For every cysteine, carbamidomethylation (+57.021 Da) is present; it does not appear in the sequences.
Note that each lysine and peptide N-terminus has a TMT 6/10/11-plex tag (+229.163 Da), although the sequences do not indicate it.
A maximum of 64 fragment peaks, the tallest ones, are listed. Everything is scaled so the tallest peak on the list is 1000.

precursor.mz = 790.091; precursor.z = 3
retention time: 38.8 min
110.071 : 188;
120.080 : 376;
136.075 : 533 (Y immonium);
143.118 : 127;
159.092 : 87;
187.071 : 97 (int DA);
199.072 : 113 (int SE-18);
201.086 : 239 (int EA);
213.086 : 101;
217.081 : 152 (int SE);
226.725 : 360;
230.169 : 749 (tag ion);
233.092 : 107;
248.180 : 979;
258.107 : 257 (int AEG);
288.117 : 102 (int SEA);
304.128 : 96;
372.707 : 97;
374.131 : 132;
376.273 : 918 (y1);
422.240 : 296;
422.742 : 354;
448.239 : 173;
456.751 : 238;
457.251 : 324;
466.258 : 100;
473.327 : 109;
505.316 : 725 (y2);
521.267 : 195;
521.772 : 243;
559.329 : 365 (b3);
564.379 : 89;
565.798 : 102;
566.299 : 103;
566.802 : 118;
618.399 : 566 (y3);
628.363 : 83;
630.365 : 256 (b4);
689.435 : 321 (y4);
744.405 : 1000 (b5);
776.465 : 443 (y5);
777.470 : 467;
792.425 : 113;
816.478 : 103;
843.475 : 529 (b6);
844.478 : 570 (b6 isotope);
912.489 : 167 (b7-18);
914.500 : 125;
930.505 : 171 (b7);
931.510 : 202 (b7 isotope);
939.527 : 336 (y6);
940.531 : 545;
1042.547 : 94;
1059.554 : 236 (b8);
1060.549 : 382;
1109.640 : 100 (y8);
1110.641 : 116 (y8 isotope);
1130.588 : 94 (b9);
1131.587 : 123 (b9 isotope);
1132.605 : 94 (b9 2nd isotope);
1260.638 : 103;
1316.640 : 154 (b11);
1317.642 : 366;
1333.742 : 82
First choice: TIDANVSEAEGIYSALEK
Conf.: 0.99
Modified residues: only the fixed ones | Theoretical neutral mass: 2367.2575 Da | Intensity explained: 56% | Bond coverage: 15 of 17 | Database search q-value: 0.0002 | Observed mass: 2367.251 Da | Order not shown by the fragments: T1-D3

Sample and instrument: The sample analysed here came from Arabidopsis thaliana. Sample conditions: material: whole seedlings. Protein digestion was performed with trypsin. Spectra from Q Exactive, fragmentation method HCD.